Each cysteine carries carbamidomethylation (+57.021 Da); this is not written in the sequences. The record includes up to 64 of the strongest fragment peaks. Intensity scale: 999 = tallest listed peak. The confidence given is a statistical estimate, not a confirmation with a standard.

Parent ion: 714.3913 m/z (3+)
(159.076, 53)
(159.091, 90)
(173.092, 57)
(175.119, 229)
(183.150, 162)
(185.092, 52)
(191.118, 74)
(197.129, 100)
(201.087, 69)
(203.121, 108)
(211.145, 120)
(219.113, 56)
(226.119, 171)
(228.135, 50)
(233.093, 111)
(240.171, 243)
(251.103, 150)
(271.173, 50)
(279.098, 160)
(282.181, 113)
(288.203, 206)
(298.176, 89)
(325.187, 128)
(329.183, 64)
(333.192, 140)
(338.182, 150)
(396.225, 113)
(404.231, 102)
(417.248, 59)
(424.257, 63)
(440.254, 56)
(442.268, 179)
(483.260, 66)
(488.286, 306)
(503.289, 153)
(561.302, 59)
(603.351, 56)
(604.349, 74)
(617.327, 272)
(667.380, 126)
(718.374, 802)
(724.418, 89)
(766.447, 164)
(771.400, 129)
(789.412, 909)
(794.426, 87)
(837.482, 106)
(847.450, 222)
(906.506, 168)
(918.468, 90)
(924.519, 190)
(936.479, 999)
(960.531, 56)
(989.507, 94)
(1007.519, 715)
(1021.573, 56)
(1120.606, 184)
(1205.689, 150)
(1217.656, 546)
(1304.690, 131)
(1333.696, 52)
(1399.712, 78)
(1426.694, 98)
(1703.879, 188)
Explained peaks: y1 = 175.119; y2 = 288.203; y3 = 417.248; y4 = 488.286; y5 = 617.327; y6 = 718.374; y7 = 789.412; y8 = 936.479; y9 = 1007.519; y10 = 1120.606; y11 = 1217.656; y12 = 1304.690; b2 = 201.087; b3 = 329.183; b4 = 442.268; b6 = 667.380; b7 = 766.447; b8 = 837.482; b9 = 924.519; b10 = 1021.573; b12 = 1205.689; b12(2+) = 603.351; y7-18 = 771.400; y8-18 = 918.468; y9-18 = 989.507; b4-18 = 424.257; b6-18(2+) = 325.187; b9-18 = 906.506; a2 = 173.092; int AS = 159.076; int LP-28 = 183.150; int SP = 185.092; int AF-28 = 191.118; int LP = 211.145; int AF = 219.113; int PQ = 226.119; int QV = 228.135; int PLA = 282.181; int SPL = 298.176; int PQVA = 396.225; int PQVAS = 483.260
Sequence: AEKLPQVASPLAFATEAEIR
Match probability: 0.99
Next best: n/a
Mass error: -0.3 ppm | Share of listed intensity explained: 76% | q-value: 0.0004 | Protein match: Proline--tRNA ligase (proS, A0A7H8U965) | Position in protein: 309-328 | Organism: Enterobacter cloacae | Residues whose order the peaks leave open: A1-E2, P5-Q6

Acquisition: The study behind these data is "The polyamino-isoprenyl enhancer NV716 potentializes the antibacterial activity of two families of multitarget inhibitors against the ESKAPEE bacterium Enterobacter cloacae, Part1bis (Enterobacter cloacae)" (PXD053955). The sample under study is from Enterobacter cloacae. The sample: strain: ATCC 23355; material: cell lysate; extract: streptavidin enrichment of click-labelled proteins. Proteins were proteolysed with trypsin. The spectra were recorded on Q Exactive Plus. These are deconvoluted peaks, so an ion of higher charge, the precursor included, can appear at its 1+ m/z.